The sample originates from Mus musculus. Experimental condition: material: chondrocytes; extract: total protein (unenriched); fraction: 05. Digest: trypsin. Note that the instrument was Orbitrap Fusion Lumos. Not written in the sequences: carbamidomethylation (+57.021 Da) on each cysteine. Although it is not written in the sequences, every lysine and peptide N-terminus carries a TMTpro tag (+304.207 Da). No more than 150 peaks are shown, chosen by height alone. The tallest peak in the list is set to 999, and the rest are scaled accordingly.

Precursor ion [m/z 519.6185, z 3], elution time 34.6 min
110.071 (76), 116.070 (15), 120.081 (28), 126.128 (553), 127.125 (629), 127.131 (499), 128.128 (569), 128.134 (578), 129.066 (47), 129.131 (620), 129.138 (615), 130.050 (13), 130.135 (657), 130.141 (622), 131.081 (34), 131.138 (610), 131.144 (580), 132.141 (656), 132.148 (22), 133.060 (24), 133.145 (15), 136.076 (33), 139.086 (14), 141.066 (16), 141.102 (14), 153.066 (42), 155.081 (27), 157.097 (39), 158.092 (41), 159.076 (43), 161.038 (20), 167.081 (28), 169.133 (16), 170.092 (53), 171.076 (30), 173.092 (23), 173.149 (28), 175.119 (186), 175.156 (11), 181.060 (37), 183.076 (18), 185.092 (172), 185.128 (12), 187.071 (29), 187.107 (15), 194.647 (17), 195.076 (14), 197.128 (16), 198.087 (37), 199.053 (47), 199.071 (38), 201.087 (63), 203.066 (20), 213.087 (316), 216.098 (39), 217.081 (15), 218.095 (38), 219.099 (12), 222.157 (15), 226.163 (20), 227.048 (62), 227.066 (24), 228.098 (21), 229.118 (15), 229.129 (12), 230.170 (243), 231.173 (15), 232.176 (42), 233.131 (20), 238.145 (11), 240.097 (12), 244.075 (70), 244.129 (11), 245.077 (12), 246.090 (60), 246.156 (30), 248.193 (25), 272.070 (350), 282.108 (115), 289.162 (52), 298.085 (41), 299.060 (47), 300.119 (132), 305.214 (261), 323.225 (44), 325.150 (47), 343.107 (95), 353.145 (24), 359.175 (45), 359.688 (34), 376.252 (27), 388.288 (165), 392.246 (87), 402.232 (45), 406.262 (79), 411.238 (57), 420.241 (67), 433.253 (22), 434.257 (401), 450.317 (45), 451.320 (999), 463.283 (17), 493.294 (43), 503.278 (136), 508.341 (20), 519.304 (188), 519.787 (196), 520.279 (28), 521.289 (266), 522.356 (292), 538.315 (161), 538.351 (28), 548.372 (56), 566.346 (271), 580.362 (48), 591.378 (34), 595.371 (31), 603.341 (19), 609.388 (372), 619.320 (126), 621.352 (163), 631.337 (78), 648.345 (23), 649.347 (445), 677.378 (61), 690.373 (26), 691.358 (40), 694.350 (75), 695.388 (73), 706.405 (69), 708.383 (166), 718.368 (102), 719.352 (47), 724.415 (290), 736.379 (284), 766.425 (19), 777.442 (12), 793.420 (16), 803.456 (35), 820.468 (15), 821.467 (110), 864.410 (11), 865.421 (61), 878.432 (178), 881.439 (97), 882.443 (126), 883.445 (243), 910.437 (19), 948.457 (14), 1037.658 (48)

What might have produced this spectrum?
ESQSPDSAK, probability 99%

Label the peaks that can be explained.
126.13 [reporter ion] | 127.13 [reporter ion] | 127.13 [reporter ion] | 128.13 [reporter ion] | 128.13 [reporter ion] | 129.13 [reporter ion] | 129.14 [reporter ion] | 130.14 [reporter ion] | 130.14 [reporter ion] | 131.08 [int(SA-CO)] | 131.14 [reporter ion] | 131.14 [reporter ion] | 132.14 [reporter ion] | 132.15 [reporter ion] | 133.15 [reporter ion] | 141.07 [int(SA-H2O)] | 157.10 [int(SP-CO)] | 159.08 [int(SA)] | 167.08 [int(SP-H2O)] | 185.09 [int(SP)] | 198.09 [int(SQ-H2O)] | 203.07 [int(DS)] | 213.09 [int(PD)] | 216.10 [int(SQ)] | 226.16 [y1^2] | 282.11 [int(SPD-H2O)] | 300.12 [int(SPD)] | 305.21 [intact tag] | 402.23 [y5-H2O^2] | 406.26 [a1] | 411.24 [y5^2] | 434.26 [b1] | 451.32 [y1] | 493.29 [a2] | 503.28 [b2-H2O] | 521.29 [b2] | 522.36 [y2] | 591.38 [y3-H2O] | 609.39 [y3] | 621.35 [a3] | 631.34 [b3-H2O] | 649.35 [b3] | 706.41 [y4-H2O] | 708.38 [a4] | 718.37 [b4-H2O] | 719.35 [b4-NH3] | 724.42 [y4] | 736.38 [b4] | 803.46 [y5-H2O] | 821.47 [y5] | 948.46 [b6]

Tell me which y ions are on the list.
y1, y2, y3, y4 and y5.

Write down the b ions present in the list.
b1, b2, b3, b4 and b6.

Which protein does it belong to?
Isoform 5 of Sorbin and SH3 domain-containing protein 2 (Sorbs2, Q3UTJ2-5), residues 37 to 45 (shared; other genes: 2).